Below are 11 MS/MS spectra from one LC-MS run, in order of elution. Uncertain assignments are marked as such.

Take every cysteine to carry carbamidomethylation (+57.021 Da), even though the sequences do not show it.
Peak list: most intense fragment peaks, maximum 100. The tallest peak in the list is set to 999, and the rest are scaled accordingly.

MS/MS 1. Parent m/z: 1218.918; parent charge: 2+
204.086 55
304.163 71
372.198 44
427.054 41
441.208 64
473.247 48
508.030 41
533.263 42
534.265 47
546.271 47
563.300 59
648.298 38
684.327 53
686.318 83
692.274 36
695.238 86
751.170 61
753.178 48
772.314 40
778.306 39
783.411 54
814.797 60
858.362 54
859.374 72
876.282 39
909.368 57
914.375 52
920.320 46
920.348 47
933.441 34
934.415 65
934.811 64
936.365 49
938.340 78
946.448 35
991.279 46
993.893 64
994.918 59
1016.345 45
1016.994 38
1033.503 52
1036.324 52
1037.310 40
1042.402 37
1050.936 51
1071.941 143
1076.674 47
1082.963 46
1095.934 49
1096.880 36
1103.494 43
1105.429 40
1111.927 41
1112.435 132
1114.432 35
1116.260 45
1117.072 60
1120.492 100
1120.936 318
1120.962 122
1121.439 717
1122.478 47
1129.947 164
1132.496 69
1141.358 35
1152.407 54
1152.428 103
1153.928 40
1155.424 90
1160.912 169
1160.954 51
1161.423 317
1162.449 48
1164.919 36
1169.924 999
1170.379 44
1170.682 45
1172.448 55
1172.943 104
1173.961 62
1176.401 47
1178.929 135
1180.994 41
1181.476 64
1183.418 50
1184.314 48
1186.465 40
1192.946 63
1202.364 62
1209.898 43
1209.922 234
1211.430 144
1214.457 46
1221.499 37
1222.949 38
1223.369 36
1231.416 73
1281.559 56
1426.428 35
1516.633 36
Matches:
1) RQSS(+79.97)S(+79.97)SAGDS(+79.97)DGEREDSAAER (very low)
2) RQSS(+79.97)SS(+79.97)AGDS(+79.97)DGEREDSAAER (very low)
3) RQSSS(+79.97)S(+79.97)AGDS(+79.97)DGEREDSAAER (very low)
The doubt is over which residue is modified.
Peaks accounted for under the best match:
* 304.16 = y2
* 372.20 = b3
* 533.26 = y5
* 648.30 = y6
* 692.27 = y12-H2O++
* 695.24 = b6-H3PO4
* 933.44 = y8
* 938.34 = b9-H3PO4
* 1036.32 = b9
* 1169.92 = prec-H3PO4++
* 1209.92 = prec-H2O++

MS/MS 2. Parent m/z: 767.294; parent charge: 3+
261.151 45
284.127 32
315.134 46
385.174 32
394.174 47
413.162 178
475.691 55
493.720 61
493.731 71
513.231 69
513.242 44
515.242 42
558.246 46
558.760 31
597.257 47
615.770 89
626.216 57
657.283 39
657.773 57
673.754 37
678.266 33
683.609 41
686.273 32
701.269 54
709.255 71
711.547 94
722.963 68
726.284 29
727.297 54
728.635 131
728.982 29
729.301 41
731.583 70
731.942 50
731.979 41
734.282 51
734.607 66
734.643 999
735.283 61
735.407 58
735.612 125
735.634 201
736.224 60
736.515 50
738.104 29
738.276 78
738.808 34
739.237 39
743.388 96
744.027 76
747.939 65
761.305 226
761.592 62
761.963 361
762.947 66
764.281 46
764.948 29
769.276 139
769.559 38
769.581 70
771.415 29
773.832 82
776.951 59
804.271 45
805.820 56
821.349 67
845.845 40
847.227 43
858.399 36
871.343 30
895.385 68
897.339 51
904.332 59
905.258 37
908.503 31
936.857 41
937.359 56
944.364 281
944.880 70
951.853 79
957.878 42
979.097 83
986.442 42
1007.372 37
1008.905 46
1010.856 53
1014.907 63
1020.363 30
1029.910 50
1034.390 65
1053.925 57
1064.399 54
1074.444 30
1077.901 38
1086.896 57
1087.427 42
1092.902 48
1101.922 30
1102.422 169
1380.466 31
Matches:
1) PGEEPSEYT(+79.97)DEEDTKDHNK (very high)
Matched intensity: 36%
Peaks accounted for:
* 261.15 = y2
* 284.13 = b3
* 385.17 = a4
* 413.16 = b4
* 493.73 = y8++
* 513.24 = y4
* 558.25 = y9++
* 597.26 = b6
* 615.77 = y10++
* 657.28 = y11-H3PO4++
* 726.28 = b7
* 734.64 = prec-H3PO4+++
* 738.81 = y12-H3PO4++
* 761.31 = prec-H2O+++
* 871.34 = b8-H2O
* 895.39 = y15-H3PO4++
* 944.36 = y15++
* 951.85 = b16++
* 986.44 = y8
* 1008.91 = y16++
* 1020.36 = b17++
* 1064.40 = y17-H2O++
* 1087.43 = b10-H3PO4
* 1092.90 = y18-H2O++
* 1101.92 = y18++

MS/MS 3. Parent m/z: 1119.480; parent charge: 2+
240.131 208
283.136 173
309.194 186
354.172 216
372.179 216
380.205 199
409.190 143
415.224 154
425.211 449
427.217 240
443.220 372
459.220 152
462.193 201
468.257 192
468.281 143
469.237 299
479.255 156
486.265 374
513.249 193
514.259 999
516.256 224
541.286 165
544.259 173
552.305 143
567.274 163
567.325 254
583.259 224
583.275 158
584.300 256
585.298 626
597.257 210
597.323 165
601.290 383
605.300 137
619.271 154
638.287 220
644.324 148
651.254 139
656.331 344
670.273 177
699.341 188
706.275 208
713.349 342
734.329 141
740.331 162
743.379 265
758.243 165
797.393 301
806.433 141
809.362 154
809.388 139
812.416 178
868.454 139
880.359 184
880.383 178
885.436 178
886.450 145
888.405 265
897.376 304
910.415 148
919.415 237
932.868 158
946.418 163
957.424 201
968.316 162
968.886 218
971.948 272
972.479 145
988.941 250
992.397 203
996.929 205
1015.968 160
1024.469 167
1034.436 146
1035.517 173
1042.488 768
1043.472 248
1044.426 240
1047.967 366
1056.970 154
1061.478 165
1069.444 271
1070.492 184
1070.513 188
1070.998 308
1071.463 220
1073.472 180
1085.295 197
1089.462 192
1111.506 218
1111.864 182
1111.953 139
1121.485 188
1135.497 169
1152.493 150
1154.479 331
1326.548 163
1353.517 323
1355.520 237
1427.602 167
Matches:
1) AAAASAAAASAASGS(+79.97)PGPGEGSAGGEK (high)
Matched intensity: 30%
Peaks accounted for:
* 354.17 = b5-H2O
* 425.21 = b6-H2O
* 443.22 = b6
* 486.27 = a7
* 514.26 = b7
* 585.30 = b8
* 605.30 = y7
* 656.33 = b9
* 734.33 = y8
* 743.38 = b10
* 885.44 = b12
* 888.41 = y10
* 968.89 = y23-NH3++
* 972.48 = b13
* 1024.47 = y12-H2O
* 1042.49 = y12
* 1070.49 = prec-H3PO4++
* 1071.00 = prec-H3PO4++ isotope
* 1111.51 = y13-H3PO4
* 1353.52 = y15

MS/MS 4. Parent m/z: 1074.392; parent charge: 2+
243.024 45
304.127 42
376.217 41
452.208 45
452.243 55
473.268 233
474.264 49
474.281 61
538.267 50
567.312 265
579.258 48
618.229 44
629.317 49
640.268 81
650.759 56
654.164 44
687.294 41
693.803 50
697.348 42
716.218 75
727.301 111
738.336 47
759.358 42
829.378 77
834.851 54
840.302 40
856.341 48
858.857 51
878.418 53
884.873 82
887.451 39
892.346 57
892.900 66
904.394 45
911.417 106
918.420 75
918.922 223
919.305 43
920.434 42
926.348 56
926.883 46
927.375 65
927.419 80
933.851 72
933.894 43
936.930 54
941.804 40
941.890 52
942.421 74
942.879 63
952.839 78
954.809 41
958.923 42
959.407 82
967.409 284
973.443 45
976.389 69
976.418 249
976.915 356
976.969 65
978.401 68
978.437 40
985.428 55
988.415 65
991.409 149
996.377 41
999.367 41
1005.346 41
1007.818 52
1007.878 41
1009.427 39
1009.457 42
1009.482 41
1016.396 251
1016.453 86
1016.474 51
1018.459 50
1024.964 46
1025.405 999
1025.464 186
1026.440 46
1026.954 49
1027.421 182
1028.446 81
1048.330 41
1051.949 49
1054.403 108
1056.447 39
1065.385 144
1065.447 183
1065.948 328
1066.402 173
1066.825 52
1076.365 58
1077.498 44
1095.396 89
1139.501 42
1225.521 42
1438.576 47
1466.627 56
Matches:
1) S(+79.97)PQRS(+79.97)PLQS(+79.97)AESS(+79.97)PTAGK (high)
2) S(+79.97)PQRS(+79.97)PLQS(+79.97)AES(+79.97)SPTAGK (very low)
The doubt is over which residue is modified.
Matched intensity: 25%
Peaks accounted for under the best match:
* 376.22 = y4
* 473.27 = y5
* 618.23 = b5-H3PO4
* 629.32 = y7-H3PO4
* 640.27 = y6
* 716.22 = b5
* 727.30 = y7
* 856.34 = y8
* 926.35 = b7
* 927.38 = y9
* 933.85 = y16-NH3++
* 941.89 = y17-H3PO4++
* 1025.41 = prec-H3PO4++
* 1054.40 = b8
* 1065.39 = prec-H2O++
* 1076.37 = y10-H2O

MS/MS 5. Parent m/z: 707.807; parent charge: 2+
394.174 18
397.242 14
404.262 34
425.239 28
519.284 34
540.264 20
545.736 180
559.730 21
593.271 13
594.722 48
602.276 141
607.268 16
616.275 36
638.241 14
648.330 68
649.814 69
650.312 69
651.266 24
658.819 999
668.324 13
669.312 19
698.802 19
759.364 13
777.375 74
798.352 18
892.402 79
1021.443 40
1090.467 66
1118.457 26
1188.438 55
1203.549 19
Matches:
1) LLS(+79.97)EDEEDTKR (very high)
Matched intensity: 88%
Peaks accounted for:
* 394.17 = b3
* 404.26 = y3
* 425.24 = b4-H3PO4
* 519.28 = y4
* 540.26 = b5-H3PO4
* 545.74 = y9-H3PO4++
* 594.72 = y9++
* 602.28 = y10-H3PO4++
* 638.24 = b5
* 648.33 = y5
* 651.27 = y10++
* 658.82 = prec-H3PO4++
* 669.31 = b6-H3PO4
* 698.80 = prec-H2O++
* 759.36 = y6-H2O
* 777.38 = y6
* 798.35 = b7-H3PO4
* 892.40 = y7
* 1021.44 = y8
* 1090.47 = y9-H3PO4
* 1188.44 = y9
* 1203.55 = y10-H3PO4

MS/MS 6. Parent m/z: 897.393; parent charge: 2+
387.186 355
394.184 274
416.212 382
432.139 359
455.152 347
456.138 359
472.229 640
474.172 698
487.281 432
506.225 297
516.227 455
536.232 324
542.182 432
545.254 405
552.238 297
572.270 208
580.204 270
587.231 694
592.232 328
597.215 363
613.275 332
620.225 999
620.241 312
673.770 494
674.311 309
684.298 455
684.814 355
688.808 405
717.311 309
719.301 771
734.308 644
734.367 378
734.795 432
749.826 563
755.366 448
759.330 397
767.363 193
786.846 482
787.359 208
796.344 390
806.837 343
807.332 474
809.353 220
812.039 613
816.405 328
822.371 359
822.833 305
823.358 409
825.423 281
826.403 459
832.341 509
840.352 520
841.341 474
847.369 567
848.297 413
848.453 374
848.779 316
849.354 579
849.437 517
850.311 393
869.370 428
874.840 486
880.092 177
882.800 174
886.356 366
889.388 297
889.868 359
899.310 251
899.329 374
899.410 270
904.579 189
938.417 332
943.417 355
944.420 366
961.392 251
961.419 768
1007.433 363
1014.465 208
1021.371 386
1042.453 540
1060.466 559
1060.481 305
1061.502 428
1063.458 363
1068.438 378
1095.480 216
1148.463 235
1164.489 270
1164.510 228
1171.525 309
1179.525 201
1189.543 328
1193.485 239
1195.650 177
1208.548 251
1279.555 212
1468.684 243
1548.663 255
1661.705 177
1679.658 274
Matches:
1) KEEEPSSSSVFNQNDP (moderate)
Peaks accounted for:
* 387.19 = b3
* 516.23 = b4
* 587.23 = y5
* 613.28 = b5
* 734.31 = y6
* 787.36 = b7
* 943.42 = b9-H2O
* 944.42 = b9-H2O isotope
* 961.42 = b9
* 1007.43 = y9
* 1042.45 = b10-H2O
* 1060.48 = b10
* 1164.49 = y11-NH3
* 1189.54 = b11-H2O
* 1661.71 = b15-NH3

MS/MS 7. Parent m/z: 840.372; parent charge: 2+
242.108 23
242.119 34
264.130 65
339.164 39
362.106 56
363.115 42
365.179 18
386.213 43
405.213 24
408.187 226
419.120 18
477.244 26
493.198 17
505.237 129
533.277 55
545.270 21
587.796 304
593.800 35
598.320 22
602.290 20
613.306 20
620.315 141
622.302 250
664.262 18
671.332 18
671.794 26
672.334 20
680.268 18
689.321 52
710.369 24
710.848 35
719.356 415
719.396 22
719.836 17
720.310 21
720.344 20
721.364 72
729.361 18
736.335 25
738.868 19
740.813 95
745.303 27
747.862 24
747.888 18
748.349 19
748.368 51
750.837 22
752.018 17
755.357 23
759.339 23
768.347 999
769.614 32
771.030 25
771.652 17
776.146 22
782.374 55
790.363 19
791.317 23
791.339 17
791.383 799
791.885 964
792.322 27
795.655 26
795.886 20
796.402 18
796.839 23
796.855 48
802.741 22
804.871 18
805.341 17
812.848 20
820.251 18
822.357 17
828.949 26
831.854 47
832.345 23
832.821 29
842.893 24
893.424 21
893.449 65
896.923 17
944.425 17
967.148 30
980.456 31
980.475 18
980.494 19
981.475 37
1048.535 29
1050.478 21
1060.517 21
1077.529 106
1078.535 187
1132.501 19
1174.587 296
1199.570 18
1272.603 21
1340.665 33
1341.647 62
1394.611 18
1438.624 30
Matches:
1) SGPPS(+79.97)PPSTATSFGGPR (very high)
Matched intensity: 72%
Peaks accounted for:
* 339.16 = b4
* 386.21 = y4
* 408.19 = b5-H3PO4
* 505.24 = b6-H3PO4
* 533.28 = y5
* 587.80 = y12++
* 602.29 = b7-H3PO4
* 620.32 = y6
* 622.30 = y13-H3PO4++
* 689.32 = b8-H3PO4
* 719.36 = y15-H3PO4++
* 721.36 = y7
* 747.86 = y16-H3PO4++
* 759.34 = y15-H2O++
* 768.35 = y15++
* 790.36 = b9-H3PO4
* 791.38 = prec-H3PO4++
* 791.89 = prec-H3PO4++ isotope
* 796.86 = y16++
* 831.85 = prec-NH3++
* 893.45 = y9
* 980.48 = y10
* 1060.52 = y11-NH3
* 1077.53 = y11
* 1174.59 = y12
* 1340.67 = y14-H3PO4
* 1438.62 = y14

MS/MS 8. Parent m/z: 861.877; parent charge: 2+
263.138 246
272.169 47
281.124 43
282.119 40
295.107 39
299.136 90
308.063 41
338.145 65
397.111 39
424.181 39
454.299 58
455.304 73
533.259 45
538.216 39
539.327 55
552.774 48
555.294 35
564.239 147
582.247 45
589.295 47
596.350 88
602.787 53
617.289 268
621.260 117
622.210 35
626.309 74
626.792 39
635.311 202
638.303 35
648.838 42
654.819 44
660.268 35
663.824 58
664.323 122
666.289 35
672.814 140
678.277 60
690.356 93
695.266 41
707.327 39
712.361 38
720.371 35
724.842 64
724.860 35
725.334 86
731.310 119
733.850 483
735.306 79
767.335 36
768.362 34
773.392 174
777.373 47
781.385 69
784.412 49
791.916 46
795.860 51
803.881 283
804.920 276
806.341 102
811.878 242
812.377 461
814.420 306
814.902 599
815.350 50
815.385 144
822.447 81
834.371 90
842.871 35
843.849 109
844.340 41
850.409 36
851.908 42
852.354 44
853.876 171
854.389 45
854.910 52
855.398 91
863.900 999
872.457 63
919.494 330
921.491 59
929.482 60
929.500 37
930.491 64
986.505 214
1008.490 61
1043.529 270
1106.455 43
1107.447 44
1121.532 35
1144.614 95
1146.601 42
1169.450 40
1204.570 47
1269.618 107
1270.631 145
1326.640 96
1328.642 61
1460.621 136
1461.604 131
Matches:
1) ASS(+79.97)AGPEGGGVRPEQPF (moderate)
2) AS(+79.97)SAGPEGGGVRPEQPF (very low)
The doubt is over which residue is modified.
Peaks accounted for under the best match:
* 263.14 = y2
* 299.14 = b4-H3PO4
* 308.06 = b3-H2O
* 397.11 = b4
* 582.25 = b7-H3PO4
* 617.29 = y5
* 626.31 = y12-H2O++
* 626.79 = y12-NH3++
* 635.31 = y12++
* 654.82 = y13-H2O++
* 663.82 = y13++
* 733.85 = y15-H3PO4++
* 773.39 = y6
* 777.37 = y16-H3PO4++
* 872.46 = y7
* 929.48 = y8
* 930.49 = y8 isotope
* 986.51 = y9
* 1008.49 = b12-H3PO4
* 1043.53 = y10
* 1106.46 = b12
* 1269.62 = y12
* 1270.63 = y12 isotope
* 1326.64 = y13
* 1460.62 = b15

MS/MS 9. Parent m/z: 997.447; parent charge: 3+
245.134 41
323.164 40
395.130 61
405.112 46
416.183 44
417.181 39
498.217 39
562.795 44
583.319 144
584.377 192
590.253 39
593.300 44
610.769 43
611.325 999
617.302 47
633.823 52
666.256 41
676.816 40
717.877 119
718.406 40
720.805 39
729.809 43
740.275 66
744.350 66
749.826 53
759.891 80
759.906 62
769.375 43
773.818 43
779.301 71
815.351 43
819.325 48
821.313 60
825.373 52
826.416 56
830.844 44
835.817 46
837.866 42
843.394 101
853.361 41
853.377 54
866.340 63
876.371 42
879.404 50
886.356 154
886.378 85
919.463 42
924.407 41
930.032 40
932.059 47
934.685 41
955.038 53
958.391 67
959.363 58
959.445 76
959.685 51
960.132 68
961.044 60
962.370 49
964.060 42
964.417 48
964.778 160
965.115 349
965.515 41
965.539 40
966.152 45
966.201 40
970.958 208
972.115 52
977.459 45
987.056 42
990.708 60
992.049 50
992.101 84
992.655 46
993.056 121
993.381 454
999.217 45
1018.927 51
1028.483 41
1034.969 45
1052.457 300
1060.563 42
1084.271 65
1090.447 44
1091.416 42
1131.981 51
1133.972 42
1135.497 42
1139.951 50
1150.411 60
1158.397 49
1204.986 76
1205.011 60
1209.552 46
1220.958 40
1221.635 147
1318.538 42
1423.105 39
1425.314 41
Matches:
1) KDSDQVAQSDGEES(+79.97)PAAEEQLLGEHIK (low)
Peaks accounted for:
* 583.32 = y5
* 717.88 = y13++
* 729.81 = b14-H3PO4++
* 744.35 = b7
* 959.45 = b9
* 964.78 = prec-H3PO4+++
* 965.12 = prec-H3PO4+++ isotope
* 1091.42 = b20++
* 1423.11 = y26-NH3++

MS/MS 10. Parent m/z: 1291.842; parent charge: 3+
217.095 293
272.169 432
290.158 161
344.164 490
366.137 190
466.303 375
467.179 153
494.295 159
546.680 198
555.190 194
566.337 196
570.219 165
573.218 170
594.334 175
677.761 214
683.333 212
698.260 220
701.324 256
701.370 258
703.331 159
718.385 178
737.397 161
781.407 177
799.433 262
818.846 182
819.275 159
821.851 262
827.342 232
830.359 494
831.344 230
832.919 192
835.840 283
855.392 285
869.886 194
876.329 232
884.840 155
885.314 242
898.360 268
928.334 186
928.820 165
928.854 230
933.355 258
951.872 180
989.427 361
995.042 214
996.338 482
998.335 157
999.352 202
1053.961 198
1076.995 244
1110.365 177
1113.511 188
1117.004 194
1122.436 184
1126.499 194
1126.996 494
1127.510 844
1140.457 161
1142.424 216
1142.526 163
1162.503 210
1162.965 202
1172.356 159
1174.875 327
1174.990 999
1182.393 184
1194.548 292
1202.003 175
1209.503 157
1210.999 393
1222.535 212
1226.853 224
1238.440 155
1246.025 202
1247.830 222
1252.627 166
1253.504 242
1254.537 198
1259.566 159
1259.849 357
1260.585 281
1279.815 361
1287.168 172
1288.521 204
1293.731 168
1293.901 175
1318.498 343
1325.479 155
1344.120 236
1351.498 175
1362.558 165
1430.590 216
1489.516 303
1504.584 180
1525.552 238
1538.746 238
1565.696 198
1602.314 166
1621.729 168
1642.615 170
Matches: unknown

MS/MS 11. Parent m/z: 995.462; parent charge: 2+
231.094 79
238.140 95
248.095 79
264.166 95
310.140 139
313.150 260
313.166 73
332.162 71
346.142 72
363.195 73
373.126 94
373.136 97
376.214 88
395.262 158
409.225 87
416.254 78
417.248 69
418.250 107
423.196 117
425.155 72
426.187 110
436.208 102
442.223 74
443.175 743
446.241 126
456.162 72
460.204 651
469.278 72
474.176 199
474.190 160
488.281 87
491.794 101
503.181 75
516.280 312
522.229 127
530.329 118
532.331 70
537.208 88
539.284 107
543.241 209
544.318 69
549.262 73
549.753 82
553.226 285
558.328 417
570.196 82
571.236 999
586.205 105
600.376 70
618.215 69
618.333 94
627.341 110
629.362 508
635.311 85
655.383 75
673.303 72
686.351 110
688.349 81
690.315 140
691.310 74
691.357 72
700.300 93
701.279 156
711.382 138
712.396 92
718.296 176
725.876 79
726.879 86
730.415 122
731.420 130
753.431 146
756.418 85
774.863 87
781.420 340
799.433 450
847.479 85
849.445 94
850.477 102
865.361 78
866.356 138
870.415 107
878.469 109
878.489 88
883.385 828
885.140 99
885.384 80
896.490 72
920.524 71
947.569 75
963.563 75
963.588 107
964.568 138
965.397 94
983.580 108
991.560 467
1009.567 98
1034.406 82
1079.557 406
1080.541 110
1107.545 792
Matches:
1) LPAYLATS(+79.97)PIPTEDQFF (high)
Matched intensity: 42%
Peaks accounted for:
* 264.17 = b3-H2O
* 313.15 = y2
* 332.16 = internal PAY
* 373.14 = internal EDQ
* 443.18 = internal PTED
* 516.28 = internal PAYLA
* 530.33 = a5
* 558.33 = b5
* 571.24 = internal PTEDQ
* 629.36 = b6
* 712.40 = b7-H2O
* 730.42 = b7
* 799.43 = b8-H3PO4
* 865.36 = y7-H2O
* 866.36 = y7-NH3
* 883.39 = y7
* 896.49 = b9-H3PO4
* 1009.57 = b10-H3PO4
* 1079.56 = a10
* 1107.55 = b10

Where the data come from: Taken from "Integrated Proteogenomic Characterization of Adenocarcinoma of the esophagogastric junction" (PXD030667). Source organism: Homo sapiens. Proteogenomic study of adenocarcinoma of the esophagogastric junction (AEG), profiling the proteome and phosphoproteome of tumor tissues and paired normal adjacent tissues from 103 untreated patients. Tumor versus normal differences and proteomic subtypes of tumors were examined. Enzymatic digestion was performed using trypsin. MS/MS acquired on autoflex.